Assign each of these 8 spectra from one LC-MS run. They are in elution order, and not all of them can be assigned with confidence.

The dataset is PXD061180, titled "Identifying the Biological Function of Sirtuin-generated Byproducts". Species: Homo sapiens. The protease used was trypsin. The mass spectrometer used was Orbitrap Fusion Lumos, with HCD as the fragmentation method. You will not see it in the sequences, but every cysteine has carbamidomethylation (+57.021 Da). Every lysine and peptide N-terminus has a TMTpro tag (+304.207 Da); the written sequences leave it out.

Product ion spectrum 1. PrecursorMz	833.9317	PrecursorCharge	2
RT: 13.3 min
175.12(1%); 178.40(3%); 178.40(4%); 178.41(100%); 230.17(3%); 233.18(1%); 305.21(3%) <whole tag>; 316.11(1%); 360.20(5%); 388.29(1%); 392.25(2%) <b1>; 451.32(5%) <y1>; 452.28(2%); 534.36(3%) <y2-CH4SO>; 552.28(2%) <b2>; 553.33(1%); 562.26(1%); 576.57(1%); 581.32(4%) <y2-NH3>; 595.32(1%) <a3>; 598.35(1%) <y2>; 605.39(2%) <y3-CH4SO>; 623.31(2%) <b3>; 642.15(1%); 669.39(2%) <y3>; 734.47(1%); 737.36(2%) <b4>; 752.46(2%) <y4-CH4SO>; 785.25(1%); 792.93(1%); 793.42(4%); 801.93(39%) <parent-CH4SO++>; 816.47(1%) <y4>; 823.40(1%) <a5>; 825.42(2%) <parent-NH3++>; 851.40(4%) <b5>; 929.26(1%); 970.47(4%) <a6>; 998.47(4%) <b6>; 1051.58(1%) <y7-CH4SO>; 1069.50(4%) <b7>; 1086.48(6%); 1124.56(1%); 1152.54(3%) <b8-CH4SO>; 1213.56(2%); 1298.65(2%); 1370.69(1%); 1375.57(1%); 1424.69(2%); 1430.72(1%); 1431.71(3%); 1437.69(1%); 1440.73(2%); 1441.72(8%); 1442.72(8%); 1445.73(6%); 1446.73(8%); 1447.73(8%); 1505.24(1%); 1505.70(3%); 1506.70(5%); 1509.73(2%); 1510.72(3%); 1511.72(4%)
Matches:
1. SCANNFAM[Oxidation]K, 90%
Mods: oxidation on M8
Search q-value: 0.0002
Source protein: DNA polymerase epsilon subunit 3 (POLE3, Q9NRF9)
Location: 50-58
Organism: Homo sapiens

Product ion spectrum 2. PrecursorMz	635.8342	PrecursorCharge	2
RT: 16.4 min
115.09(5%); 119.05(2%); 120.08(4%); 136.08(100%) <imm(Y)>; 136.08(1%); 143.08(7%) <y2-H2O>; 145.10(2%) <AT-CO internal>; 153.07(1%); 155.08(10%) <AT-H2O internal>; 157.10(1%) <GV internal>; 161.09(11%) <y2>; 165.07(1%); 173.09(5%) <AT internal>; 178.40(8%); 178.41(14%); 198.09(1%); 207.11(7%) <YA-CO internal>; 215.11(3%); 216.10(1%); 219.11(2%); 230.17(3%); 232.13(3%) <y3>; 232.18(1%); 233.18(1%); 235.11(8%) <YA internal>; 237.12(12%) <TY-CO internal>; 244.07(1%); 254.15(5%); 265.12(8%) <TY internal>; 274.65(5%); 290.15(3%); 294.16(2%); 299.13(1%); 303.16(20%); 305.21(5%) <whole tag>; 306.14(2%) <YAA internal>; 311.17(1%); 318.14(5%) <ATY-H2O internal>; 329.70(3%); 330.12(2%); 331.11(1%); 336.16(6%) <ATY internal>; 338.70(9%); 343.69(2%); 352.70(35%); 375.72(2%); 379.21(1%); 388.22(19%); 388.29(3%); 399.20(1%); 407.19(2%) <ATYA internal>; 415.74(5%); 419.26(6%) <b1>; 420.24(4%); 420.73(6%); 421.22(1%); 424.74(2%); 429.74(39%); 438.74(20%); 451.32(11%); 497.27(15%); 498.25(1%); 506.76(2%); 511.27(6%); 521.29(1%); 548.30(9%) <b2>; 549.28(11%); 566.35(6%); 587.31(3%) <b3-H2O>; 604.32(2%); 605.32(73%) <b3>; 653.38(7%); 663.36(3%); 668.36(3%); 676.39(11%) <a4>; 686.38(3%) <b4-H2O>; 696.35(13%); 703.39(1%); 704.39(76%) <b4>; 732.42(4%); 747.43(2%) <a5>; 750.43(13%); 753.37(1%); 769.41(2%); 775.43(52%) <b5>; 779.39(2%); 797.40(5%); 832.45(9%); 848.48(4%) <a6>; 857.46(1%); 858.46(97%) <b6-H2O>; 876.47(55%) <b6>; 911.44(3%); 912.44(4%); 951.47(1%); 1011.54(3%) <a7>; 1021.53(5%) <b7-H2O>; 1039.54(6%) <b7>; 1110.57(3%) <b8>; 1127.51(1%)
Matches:
1. NEGVATYAAA, 99%
Mods: only the fixed ones
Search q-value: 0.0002
Source protein: Catenin beta-1 (CTNNB1, P35222)
Location: 648-657
Organism: Homo sapiens

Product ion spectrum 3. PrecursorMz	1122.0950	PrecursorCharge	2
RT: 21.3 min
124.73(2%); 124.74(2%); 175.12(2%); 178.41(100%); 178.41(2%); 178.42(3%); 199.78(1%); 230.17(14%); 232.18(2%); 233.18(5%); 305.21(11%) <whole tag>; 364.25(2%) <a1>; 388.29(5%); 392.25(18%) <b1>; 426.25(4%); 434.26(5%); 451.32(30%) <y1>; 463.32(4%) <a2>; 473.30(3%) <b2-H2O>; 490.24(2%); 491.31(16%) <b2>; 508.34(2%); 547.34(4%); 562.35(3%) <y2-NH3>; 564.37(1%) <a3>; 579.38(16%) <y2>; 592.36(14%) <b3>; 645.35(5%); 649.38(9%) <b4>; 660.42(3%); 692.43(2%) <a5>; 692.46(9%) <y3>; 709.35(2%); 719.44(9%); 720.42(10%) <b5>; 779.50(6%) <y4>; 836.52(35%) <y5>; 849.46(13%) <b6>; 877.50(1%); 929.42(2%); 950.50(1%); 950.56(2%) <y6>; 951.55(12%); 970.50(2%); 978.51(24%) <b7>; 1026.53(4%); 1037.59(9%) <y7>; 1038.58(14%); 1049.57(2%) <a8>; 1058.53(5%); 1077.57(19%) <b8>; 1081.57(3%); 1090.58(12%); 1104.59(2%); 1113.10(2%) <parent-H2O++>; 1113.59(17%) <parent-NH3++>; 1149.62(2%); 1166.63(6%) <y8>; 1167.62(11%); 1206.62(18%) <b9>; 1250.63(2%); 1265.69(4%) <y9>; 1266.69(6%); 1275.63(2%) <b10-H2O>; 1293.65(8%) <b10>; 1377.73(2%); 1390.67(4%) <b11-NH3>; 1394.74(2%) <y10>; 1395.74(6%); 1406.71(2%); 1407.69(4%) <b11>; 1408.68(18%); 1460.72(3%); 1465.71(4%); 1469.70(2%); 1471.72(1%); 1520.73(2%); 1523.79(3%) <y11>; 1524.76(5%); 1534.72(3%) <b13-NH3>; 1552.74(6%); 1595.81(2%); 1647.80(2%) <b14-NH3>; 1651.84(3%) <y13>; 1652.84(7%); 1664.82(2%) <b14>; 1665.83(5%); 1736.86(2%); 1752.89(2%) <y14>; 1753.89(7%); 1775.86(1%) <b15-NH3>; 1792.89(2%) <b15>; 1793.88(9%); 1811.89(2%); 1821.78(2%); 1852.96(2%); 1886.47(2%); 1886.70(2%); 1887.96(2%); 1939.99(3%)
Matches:
1. SVTGAEEVESNGSLQK, 90%
Mods: only the fixed ones
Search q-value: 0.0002
Source protein: Calpain-2 catalytic subunit (CAPN2, P17655)
Location: 265-280
Organism: Homo sapiens

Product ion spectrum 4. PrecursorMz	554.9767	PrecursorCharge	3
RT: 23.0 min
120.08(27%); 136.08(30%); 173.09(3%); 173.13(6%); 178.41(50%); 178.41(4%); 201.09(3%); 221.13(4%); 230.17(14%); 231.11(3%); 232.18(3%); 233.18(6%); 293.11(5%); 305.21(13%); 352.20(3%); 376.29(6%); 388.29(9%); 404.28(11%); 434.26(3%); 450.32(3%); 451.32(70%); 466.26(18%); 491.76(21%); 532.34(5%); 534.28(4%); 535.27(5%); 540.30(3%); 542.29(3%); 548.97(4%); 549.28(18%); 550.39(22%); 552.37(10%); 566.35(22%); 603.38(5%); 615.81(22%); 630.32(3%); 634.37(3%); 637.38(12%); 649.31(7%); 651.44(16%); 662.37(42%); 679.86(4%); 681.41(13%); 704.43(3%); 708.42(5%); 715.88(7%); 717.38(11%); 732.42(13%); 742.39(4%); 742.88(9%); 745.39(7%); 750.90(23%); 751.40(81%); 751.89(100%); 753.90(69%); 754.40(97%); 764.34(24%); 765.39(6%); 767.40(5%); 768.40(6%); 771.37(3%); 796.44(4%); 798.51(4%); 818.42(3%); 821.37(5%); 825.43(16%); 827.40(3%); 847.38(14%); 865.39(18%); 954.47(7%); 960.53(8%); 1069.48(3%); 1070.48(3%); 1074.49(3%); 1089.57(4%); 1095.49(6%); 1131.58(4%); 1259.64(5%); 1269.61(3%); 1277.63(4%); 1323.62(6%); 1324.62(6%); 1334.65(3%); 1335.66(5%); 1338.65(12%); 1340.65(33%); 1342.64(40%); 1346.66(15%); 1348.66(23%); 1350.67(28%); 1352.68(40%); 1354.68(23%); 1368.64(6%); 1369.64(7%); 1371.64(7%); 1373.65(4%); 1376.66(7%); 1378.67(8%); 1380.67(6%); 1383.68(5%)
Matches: unidentified

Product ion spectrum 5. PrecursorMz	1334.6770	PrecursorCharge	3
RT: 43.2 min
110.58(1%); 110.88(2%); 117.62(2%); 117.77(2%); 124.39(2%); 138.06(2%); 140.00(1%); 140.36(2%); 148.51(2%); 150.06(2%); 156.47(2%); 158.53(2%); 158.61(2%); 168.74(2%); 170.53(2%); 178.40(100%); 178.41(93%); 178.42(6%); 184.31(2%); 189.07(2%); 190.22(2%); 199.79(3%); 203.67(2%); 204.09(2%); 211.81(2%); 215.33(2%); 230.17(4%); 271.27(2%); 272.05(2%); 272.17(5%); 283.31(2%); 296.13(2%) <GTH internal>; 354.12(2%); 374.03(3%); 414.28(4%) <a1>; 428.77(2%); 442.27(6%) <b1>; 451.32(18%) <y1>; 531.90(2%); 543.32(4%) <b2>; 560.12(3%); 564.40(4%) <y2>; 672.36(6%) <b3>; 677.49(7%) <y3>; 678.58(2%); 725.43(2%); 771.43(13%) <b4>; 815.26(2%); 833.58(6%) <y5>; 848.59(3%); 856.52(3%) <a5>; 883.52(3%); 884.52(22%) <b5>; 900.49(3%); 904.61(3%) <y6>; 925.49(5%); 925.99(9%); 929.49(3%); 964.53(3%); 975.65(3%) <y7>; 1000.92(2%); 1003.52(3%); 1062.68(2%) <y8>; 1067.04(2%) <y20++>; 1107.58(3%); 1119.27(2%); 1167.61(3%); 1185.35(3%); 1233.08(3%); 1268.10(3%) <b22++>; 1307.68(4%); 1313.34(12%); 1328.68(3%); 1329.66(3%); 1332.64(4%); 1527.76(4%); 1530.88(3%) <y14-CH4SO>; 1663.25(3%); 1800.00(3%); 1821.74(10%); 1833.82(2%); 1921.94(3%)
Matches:
1. HTEVLPAEEENDSLGADGTHGAGAM[Oxidation]ESAAGVLIK via the M+1 peak, 90%
Mods: oxidation on M25
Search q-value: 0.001
Source protein: Enhancer of mRNA-decapping protein 4 (EDC4, Q6P2E9)
Location: 474-507
Organism: Homo sapiens

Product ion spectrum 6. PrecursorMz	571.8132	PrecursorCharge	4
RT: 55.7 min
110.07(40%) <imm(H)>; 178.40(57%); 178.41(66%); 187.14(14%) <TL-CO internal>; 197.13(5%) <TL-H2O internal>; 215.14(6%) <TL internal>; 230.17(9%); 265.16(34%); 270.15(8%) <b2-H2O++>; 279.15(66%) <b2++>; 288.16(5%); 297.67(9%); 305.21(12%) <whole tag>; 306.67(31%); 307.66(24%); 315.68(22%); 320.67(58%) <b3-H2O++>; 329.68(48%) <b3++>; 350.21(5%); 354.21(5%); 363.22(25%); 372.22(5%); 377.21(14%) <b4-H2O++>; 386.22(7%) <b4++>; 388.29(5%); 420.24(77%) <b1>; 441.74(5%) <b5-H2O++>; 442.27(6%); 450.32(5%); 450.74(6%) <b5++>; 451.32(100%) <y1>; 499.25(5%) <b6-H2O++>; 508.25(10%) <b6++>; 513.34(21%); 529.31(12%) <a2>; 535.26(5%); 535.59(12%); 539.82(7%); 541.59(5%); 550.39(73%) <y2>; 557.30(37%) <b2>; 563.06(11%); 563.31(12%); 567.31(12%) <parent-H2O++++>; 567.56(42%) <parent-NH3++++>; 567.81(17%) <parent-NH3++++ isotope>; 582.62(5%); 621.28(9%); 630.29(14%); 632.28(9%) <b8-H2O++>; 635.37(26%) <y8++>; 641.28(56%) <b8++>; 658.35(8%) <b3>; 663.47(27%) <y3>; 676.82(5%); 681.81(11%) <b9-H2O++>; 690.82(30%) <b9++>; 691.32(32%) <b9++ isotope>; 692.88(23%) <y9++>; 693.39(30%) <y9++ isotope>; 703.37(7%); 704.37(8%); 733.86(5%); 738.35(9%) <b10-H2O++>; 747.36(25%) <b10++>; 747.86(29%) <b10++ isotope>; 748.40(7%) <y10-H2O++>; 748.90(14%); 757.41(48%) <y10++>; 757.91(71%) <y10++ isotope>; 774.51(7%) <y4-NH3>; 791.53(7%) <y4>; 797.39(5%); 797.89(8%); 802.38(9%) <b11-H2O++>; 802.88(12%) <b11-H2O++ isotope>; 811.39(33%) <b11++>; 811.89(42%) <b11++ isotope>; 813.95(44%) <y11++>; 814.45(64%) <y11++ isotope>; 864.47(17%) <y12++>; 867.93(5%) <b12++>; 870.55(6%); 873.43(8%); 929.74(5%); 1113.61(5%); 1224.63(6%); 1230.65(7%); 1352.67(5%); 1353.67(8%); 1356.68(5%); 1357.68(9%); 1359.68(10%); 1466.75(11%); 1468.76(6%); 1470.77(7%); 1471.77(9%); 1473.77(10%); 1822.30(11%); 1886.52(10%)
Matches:
1. DHTLEDEDVIQIVK + a sodium ion in place of a proton (+21.982 Da) (site open), 90%
Source protein: Developmentally-regulated GTP-binding protein 1 (DRG1, Q9Y295)
Location: 353-366
Organism: Homo sapiens

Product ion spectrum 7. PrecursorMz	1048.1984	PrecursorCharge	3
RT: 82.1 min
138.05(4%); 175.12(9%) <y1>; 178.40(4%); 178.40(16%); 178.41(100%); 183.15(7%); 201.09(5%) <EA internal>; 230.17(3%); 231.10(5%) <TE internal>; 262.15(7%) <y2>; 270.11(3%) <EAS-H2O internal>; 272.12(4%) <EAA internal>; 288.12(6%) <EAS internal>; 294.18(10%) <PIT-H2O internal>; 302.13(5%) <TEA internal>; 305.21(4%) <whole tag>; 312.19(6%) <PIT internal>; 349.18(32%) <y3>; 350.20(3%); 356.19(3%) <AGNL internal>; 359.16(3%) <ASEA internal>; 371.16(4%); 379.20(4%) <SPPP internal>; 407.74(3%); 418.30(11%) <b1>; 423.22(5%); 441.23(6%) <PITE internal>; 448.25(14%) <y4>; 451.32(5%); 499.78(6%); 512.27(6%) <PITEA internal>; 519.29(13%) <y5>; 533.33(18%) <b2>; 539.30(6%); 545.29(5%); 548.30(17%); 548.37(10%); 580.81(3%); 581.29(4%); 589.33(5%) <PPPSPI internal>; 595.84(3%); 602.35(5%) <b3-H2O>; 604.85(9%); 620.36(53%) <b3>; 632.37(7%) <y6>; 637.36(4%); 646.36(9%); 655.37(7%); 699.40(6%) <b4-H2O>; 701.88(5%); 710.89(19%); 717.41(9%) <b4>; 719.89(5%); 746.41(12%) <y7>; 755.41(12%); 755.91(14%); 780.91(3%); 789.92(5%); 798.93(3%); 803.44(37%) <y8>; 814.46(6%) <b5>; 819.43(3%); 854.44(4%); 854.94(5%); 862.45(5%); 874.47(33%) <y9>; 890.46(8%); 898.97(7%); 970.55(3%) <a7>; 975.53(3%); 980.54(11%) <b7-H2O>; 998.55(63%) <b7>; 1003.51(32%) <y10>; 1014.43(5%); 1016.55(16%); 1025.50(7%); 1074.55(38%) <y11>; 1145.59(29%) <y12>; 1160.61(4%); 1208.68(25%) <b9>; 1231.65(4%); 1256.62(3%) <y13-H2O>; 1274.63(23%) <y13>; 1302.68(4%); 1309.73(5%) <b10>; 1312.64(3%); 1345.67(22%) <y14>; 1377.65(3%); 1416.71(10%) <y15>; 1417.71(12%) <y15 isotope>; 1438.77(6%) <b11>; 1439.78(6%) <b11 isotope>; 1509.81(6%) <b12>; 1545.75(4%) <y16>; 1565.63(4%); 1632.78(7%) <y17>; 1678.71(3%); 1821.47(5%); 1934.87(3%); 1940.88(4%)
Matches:
1. LDSPPPSPITEASEAAEAAEAGNLAVSSR via the M+1 peak, 99%
Mods: only the fixed ones
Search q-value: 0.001
Source protein: 182 kDa tankyrase-1-binding protein (TNKS1BP1, Q9C0C2)
Location: 492-520
Organism: Homo sapiens

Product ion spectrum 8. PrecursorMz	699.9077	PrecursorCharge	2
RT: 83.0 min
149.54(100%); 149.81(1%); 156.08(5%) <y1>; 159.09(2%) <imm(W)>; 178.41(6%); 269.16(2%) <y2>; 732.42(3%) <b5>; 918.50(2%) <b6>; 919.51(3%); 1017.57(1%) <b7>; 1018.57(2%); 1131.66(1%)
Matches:
1. AGEGLWVILH, 90%
Mods: only the fixed ones
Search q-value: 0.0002
Source protein: Phosducin-like protein 3 (PDCL3, Q9H2J4)
Location: 109-118
Organism: Homo sapiens